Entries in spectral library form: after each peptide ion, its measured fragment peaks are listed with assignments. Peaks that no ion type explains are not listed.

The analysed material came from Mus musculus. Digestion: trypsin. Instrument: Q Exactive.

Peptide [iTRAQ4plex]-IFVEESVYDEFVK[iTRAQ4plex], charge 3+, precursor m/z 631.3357
- 102.0550[8] [immonium E]
- 120.0810[32] [immonium F]
- 136.0760[70] [immonium Y]
- 145.1090[15] [cleaved tag]
- 199.0710[5] [int(ES-H2O)]
- 217.0820[6] [int(ES)]
- 219.1490[7] [int(FV-CO)]
- 230.1980[5] [a1+]
- 245.0770[17] [int(DE)]
- 247.1440[2] [int(FV)]
- 249.1230[4] [int(EF-CO)]
- 251.1030[10] [int(YD-CO)]
- 258.1930[15] [b1+]
- 274.1870[4] [y1-NH3+]
- 277.1180[3] [int(EF)]
- 279.0970[21] [int(YD)]
- 291.2150[100] [y1+]
- 378.1660[2] [int(VYD)]
- 390.2830[68] [y2+]
- 392.1450[5] [int(DEF)]
- 405.2620[33] [b2+]
- 408.1400[10] [int(YDE)]
- 476.3350[14] [a3+]
- 504.3300[50] [b3+]
- 537.3520[44] [y3+]
- 555.2100[2] [int(YDEF)]
- 605.3780[6] [a4+]
- 633.3730[56] [b4+]
- 648.3850[13] [y4-H2O+]
- 666.3950[28] [y4+]
- 734.4230[3] [a5+]
- 762.4160[44] [b5+]
- 781.4220[35] [y5+]
- 821.4530[4] [a6+]
- 831.4380[75] [b6-H2O+]
- 849.4480[35] [b6+]
- 920.5220[2] [a7+]
- 926.4730[2] [y6-H2O+]
- 930.5060[21] [b7-H2O+]
- 944.4850[22] [y6+]
- 948.5170[2] [b7+]
- 1226.6090[3] [b9+]
Confidence: almost certain

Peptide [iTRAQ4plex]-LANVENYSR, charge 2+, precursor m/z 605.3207
- 112.0870[6] [immonium R-NH3]
- 136.0760[23] [immonium Y]
- 145.1080[100] [cleaved tag]
- 158.0920[15] [y1-NH3+]
- 175.1190[68] [y1+]
- 230.1980[19] [a1+]
- 245.1240[8] [y2-NH3+]
- 258.1930[36] [b1+]
- 262.1500[5] [y2+]
- 443.2730[14] [b3+]
- 514.3470[5] [a4+]
- 539.2560[14] [y4+]
- 542.3420[8] [b4+]
- 668.3000[9] [y5+]
- 671.3830[7] [b5+]
- 767.3630[8] [y6+]
- 881.4110[11] [y7+]
- 952.4480[40] [y8+]
Confidence: almost certain